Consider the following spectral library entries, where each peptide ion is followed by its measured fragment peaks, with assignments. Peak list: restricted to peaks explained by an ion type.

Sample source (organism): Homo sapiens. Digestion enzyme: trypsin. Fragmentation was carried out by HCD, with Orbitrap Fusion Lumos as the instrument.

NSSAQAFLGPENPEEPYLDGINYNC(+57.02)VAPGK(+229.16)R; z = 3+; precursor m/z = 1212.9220
120.080   10% "imm. F"
175.118   21% "y1"
199.108   11% "internal PE-CO"
200.103   12% "internal AQ"
202.082   25% "b2"
227.103   22% "internal PE"
230.169   14% "tag ion"
271.106   22% "b3-H2O"
287.134   9% "internal SAQ"
341.145   36% "internal PEN"
342.140   31% "b4-H2O"
356.146   35% "internal PEE"
358.173   12% "internal SAQA"
398.166   22% "internal GPEN"
470.189   10% "internal ENPE"
471.185   9% "b5-NH3"
488.212   9% "b5"
489.232   13% "internal PYLD"
542.229   14% "b6-NH3"
559.247   28% "b6"
669.424   22% "y4-NH3"
686.451   83% "y4"
689.290   17% "b7-NH3"
696.285   10% "internal PENPEE"
704.375   21% "y10^2"
706.321   11% "b7"
757.487   30% "y5"
780.904   11% "y12-NH3^2"
789.423   81% "y12^2"
846.935   20% "y13^2"
903.477   13% "y14^2"
1025.032   11% "y16-NH3^2"
1033.536   100% "y16^2"
1089.063   12% "y17-H2O^2"
1098.066   19% "y17^2"
1098.563   34% "y17^2+i"
1130.644   19% "y8"
1202.087   12% "y19-H2O^2"
1202.612   13% "y19-NH3^2"
1211.098   55% "y19^2"
1407.738   23% "y10"
1409.693   25% "y23^2"
1577.840   45% "y12"
1692.882   17% "y13"
P(correct): 99%

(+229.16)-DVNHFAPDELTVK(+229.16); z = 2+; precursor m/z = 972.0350
110.071   6% "imm. H"
213.085   5% "internal PD"
230.170   65% "tag ion"
252.110   6% "internal NH"
285.135   7% "internal HF"
342.130   10% "internal PDE"
345.197   62% "b1"
376.276   82% "y1"
399.179   7% "internal NHF"
416.270   22% "a2"
444.266   36% "b2"
475.344   32% "y2"
530.313   10% "a3"
558.309   81% "b3"
576.393   41% "y3"
667.372   54% "a4"
689.474   22% "y4"
695.368   100% "b4"
814.440   30% "a5"
818.519   40% "y5"
842.437   77% "b5"
885.477   10% "a6"
913.472   72% "b6"
933.545   5% "y6"
963.529   35% "precursor-NH3^2"
1012.578   6% "y7-H2O"
1030.598   93% "y7"
1101.634   52% "y8"
1125.549   22% "b8"
1248.703   22% "y9"
1249.710   23% "y9+i"
1254.591   5% "b9"
1367.685   5% "b10"
1451.704   7% "b11-NH3"
P(correct): 99%